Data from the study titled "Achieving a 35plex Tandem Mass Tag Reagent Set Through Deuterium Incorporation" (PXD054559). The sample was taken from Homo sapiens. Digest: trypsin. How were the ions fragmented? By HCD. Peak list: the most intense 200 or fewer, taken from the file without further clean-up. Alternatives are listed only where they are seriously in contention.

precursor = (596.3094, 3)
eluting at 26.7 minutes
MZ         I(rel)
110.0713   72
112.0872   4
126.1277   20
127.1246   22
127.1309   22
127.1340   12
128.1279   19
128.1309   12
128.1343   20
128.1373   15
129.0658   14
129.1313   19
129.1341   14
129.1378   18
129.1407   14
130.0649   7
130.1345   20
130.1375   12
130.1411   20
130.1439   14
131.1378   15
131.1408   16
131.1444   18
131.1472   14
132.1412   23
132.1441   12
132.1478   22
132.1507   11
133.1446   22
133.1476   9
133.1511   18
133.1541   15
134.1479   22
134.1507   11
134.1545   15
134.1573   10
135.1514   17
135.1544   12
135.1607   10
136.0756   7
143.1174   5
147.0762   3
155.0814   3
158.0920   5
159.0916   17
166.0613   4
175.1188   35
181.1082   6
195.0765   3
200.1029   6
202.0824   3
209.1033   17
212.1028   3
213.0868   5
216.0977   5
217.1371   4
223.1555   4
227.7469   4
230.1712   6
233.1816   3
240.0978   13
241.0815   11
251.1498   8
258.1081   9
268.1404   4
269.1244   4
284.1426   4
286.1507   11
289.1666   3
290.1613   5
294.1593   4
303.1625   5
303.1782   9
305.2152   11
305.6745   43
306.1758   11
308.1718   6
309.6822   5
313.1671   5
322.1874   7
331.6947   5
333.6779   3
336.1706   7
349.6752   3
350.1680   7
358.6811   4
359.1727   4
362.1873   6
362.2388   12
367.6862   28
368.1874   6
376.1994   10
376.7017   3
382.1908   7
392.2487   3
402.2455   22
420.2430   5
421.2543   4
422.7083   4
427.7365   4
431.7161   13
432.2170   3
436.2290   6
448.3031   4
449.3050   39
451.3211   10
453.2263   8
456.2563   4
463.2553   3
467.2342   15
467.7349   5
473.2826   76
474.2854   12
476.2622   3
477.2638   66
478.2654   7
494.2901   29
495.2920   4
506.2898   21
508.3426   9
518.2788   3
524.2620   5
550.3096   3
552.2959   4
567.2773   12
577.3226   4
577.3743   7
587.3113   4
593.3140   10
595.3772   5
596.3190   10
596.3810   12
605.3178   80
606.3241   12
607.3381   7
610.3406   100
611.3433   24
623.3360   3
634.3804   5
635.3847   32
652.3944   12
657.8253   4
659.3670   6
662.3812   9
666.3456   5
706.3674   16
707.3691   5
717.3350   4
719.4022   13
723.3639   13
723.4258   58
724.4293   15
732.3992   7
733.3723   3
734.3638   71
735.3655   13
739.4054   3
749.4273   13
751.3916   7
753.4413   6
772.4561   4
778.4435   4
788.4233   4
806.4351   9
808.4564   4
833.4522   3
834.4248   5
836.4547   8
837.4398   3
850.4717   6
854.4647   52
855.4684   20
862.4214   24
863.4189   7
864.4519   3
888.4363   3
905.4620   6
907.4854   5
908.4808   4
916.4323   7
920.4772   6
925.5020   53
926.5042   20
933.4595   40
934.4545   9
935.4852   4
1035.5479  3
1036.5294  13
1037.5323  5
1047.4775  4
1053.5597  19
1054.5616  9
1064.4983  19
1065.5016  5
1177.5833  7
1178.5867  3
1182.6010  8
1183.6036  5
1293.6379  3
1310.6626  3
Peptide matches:
* [TMTpro]-GDQEQAMLHAVQR: 0.99
Modified residues: a TMTpro tag on the N-terminus
Calculated mass: 1785.9117 Da
Intensity explained: 73%
Backbone bonds with an ion: 12 of 12
Measured neutral mass: 1785.906 Da
Ions assigned: 110.07 Imm-H, 112.09 Imm-R-NH3, 126.13 reporter, 127.12 reporter, 127.13 reporter, 127.13 reporter, 128.13 reporter, 128.13 reporter, 128.13 reporter, 128.14 reporter, 129.13 reporter, 129.13 reporter, 129.14 reporter, 129.14 reporter, 130.13 reporter, 130.14 reporter, 130.14 reporter, 130.14 reporter, 131.14 reporter, 131.14 reporter, 131.14 reporter, 131.15 reporter, 132.14 reporter, 132.14 reporter, 132.15 reporter, 132.15 reporter, 133.14 reporter, 133.15 reporter, 133.15 reporter, 133.15 reporter, 134.15 reporter, 134.15 reporter, 134.15 reporter, 134.16 reporter, 135.15 reporter, 135.15 reporter, 135.16 reporter, 158.09 y1-NH3, 175.12 y1, 181.11 int HA-CO, 200.10 int QA, 209.10 int HA, 223.16 int LH-CO, 240.10 int QE-H2O, 251.15 int LH, 258.11 int QE, 286.15 y2-NH3, 303.18 y2, 305.22 whole tag, 305.67 y5++, 306.18 y5++ 13C, 308.17 int HAV, 322.19 int LHA, 362.24 b1, 382.19 int MLH, 402.25 y3, 421.25 int LHAV, 427.74 y7++, 436.23 int HAVQ, 453.23 int AMLH, 456.26 y4-NH3, 463.26 y8++, 473.28 y4, 474.29 y4 13C, 477.26 b2, 478.27 b2 13C, 577.32 a3, 587.31 b3-H2O, 593.31 y5-NH3, 605.32 b3, 606.32 b3 13C, 610.34 y5, 611.34 y5 13C, 657.83 b9++, 706.37 a4, 707.37 a4 13C, 717.34 b4-NH3, 723.43 y6, 724.43 y6 13C, 734.36 b4, 735.37 b4 13C, 834.42 a5, 837.44 y7-NH3, 854.46 y7, 855.47 y7 13C, 862.42 b5, 863.42 b5 13C, 905.46 a6, 916.43 b6-NH3, 925.50 y8, 926.50 y8 13C, 933.46 b6, 934.45 b6 13C, 1036.53 y9-NH3, 1037.53 y9-NH3 13C, 1047.48 b7-NH3, 1053.56 y9, 1054.56 y9 13C, 1064.50 b7, 1065.50 b7 13C, 1177.58 b8, 1178.59 b8 13C, 1182.60 y10, 1183.60 y10 13C, 1293.64 y11-NH3, 1310.66 y11